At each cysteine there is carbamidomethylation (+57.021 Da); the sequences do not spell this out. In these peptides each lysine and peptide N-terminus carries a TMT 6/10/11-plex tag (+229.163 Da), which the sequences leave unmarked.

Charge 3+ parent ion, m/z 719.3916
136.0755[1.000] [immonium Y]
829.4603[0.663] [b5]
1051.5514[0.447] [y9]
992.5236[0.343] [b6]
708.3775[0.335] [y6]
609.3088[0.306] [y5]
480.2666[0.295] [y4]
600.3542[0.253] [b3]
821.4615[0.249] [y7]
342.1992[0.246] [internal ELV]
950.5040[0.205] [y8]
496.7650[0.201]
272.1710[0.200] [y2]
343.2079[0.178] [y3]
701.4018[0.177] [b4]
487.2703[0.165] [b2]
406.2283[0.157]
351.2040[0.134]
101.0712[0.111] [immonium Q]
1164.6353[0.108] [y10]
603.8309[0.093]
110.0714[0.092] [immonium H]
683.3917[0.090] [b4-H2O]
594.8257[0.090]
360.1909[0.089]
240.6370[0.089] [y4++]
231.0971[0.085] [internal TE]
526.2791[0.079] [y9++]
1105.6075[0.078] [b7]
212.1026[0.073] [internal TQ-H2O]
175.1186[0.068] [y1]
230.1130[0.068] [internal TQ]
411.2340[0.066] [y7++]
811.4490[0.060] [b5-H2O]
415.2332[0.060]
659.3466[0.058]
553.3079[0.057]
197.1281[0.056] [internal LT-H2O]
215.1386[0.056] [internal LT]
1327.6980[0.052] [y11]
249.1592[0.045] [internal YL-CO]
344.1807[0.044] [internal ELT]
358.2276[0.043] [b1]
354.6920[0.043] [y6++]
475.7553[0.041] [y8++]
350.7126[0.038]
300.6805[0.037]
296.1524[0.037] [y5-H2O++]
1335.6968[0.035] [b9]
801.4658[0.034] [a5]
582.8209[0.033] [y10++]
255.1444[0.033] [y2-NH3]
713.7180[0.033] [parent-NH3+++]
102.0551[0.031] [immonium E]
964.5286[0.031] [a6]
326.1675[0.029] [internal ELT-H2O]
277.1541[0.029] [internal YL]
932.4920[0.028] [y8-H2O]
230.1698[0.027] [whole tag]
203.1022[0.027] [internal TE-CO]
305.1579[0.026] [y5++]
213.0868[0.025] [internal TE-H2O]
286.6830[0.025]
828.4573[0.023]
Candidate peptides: {"QELTQYLTELVEHAPR": 0.99}
Modifications: only the fixed ones
Elemental formula: C93[13C]4H155N24[15N]O30
Precursor mass error: +2.5 ppm
Share of listed intensity explained: 87%
Bonds covered: 15 of 15
Organism: Oceanidesulfovibrio marinus
Residues whose order the peaks leave open: none

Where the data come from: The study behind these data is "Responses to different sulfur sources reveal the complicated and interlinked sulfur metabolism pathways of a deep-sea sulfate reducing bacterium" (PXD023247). Source organism: Oceanidesulfovibrio marinus. The sample: run type: fraction series; strain: CS1; material: cells. Digestion protease: trypsin. The peptide ions were fragmented by HCD; the mass spectrometer was Q Exactive Plus.